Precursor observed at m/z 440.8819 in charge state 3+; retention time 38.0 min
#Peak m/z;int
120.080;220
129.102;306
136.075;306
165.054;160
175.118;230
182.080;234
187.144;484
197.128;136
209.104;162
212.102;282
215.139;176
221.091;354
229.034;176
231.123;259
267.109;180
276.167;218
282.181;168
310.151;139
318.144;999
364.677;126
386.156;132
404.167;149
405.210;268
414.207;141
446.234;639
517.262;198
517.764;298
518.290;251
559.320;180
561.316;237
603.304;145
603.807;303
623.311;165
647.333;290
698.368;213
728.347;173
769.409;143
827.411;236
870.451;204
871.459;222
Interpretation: EHHVGPAVPNTY
Assignment confidence: medium
Observed mass: 1319.624 Da
Peak assignments:
imm Y: 136.075
y1: 182.080
b2: 267.109
b7^2: 364.677
b3-18: 386.156
b3: 404.167
b8-18^2: 405.210
b8^2: 414.207
b7: 728.347
b8: 827.411

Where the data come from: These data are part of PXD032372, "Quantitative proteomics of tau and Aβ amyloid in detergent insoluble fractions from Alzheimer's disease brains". The sample comes from Homo sapiens. Experimental condition: material: frontal cortex; clinical group: Alzheimer's disease. The protease used was trypsin. Setup: Orbitrap Eclipse, HCD.